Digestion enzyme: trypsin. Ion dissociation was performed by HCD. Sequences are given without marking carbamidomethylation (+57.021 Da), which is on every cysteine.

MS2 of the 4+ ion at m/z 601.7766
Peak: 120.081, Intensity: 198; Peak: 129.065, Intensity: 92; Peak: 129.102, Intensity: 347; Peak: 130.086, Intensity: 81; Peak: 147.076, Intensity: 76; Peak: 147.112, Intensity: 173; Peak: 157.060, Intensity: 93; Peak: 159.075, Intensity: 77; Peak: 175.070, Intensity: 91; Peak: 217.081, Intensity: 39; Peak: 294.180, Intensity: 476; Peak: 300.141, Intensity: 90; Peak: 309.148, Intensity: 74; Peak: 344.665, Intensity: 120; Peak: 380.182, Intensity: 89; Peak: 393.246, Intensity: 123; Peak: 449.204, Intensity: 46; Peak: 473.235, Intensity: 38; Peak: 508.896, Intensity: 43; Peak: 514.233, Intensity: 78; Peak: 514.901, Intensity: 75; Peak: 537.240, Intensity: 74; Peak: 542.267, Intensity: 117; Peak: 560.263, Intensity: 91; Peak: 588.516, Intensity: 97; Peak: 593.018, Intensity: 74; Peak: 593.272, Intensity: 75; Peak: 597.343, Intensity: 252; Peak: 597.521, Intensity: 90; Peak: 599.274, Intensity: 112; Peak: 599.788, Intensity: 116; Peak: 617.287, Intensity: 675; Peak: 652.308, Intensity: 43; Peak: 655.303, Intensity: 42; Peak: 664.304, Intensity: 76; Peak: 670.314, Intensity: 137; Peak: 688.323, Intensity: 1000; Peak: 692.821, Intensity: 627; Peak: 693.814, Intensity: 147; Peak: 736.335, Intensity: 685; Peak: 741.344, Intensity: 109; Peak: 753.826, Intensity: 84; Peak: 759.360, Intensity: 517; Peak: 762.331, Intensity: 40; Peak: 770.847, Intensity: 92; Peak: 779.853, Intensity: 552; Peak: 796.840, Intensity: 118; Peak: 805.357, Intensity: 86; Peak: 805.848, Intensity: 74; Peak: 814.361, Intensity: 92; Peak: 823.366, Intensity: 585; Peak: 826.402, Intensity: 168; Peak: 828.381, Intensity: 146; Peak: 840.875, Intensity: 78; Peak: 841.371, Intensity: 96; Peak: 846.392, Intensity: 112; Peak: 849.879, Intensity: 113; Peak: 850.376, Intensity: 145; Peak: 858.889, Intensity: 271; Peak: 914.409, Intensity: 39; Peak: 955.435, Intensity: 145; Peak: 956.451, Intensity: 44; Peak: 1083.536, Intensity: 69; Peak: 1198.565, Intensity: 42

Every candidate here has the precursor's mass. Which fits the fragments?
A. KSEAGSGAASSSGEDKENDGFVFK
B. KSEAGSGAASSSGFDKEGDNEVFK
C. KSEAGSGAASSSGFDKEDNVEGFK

A, i.e. KSEAGSGAASSSGEDKENDGFVFK.

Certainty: firm
Annotation: 120.081 is imm(F) | 129.065 is int. AG | 129.102 is y1-H2O | 130.086 is y1-NH3 | 147.076 is int. SS-CO | 147.112 is y1 | 157.060 is int. SS-H2O | 159.075 is int. AS | 175.070 is int. SS | 217.081 is int. SE | 294.180 is y2 | 300.141 is b7-H2O^2+ | 309.148 is b7^2+ | 344.665 is b8^2+ | 380.182 is b9^2+ | 393.246 is y3 | 473.235 is b5 | 542.267 is y9^2+ | 560.263 is b6 | 597.343 is y5 | 597.521 is parent-NH3^4+ | 599.274 is b7-H2O | 599.788 is y10^2+ | 617.287 is b7 | 655.303 is y11-H2O^2+ | 664.304 is y11^2+ | 670.314 is b8-H2O | 688.323 is b8 | 692.821 is y12^2+ | 736.335 is y13^2+ | 741.344 is b9-H2O | 759.360 is b9 | 770.847 is y14-H2O^2+ | 779.853 is y14^2+ | 814.361 is y15-H2O^2+ | 823.366 is y15^2+ | 826.402 is y7 | 828.381 is b10-H2O | 846.392 is b10 | 849.879 is y16-H2O^2+ | 850.376 is y16-NH3^2+ | 858.889 is y16^2+ | 914.409 is y18-NH3^2+ | 955.435 is y8 | 1083.536 is y9 | 1198.565 is y10